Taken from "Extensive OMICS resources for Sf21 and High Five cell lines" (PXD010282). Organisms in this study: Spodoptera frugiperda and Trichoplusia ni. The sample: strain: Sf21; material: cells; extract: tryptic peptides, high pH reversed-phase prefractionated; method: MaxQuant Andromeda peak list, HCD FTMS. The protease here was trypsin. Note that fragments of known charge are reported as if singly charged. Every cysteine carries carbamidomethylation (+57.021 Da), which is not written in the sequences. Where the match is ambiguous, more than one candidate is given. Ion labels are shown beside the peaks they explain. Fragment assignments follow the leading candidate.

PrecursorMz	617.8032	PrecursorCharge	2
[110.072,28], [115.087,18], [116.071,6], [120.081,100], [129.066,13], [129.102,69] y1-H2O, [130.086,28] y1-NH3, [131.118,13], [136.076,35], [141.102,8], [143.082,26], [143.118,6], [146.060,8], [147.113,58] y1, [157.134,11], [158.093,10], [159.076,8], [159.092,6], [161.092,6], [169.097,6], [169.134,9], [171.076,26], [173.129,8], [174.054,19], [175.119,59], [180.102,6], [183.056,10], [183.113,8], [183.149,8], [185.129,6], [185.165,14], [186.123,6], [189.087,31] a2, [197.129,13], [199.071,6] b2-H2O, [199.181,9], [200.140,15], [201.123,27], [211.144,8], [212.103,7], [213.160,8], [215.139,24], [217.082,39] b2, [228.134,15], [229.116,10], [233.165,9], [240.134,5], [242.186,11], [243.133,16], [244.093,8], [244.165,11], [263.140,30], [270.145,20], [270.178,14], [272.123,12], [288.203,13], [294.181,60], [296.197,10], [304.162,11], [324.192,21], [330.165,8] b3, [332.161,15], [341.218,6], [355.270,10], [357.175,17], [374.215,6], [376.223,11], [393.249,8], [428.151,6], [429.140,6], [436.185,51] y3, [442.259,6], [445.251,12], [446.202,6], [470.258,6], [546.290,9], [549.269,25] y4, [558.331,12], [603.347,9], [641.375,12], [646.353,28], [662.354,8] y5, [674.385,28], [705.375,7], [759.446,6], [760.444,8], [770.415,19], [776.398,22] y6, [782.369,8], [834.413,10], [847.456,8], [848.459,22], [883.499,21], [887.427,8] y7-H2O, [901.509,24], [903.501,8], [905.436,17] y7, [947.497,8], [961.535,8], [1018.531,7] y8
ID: TDLENLICEK
Match confidence: confident, 99%
Other possibilities: n/a
PTMs: only the fixed ones | Chemical formula: C51H87N13O20S | Matched intensity: 23% | Bonds covered: 7 of 9 | Precursor neutral mass: 1233.592 Da | Order taken from the database: T1-D2, C8-E9